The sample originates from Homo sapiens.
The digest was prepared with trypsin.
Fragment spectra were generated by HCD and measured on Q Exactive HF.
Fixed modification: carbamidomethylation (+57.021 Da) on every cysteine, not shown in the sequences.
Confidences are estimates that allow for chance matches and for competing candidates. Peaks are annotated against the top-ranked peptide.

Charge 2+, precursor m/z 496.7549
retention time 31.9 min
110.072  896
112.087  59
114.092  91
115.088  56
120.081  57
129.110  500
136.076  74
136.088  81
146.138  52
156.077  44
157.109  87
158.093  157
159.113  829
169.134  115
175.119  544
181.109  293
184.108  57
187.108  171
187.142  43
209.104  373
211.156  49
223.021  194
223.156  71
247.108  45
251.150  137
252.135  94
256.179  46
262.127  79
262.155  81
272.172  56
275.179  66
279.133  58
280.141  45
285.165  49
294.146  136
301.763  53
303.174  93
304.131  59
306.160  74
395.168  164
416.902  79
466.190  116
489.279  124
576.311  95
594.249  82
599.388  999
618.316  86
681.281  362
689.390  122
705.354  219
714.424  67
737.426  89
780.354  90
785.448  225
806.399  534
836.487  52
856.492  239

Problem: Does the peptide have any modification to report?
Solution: Modifications to report: none.

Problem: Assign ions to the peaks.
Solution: 175.119: y1 | 262.155: y2 | 489.279: y4 | 618.316: y5 | 705.354: y6 | 806.399: y7 | 187.108: b2 | 157.109: y1-H2O | 158.093: y1-NH3 | 159.113: a2 | 112.087: immonium R-NH3

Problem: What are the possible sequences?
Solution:
1) SVTSENLSR	99%

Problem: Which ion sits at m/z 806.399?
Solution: You are looking at y7 at m/z 806.399, which corresponds to the last 7 residues (TSENLSR), charge 1+.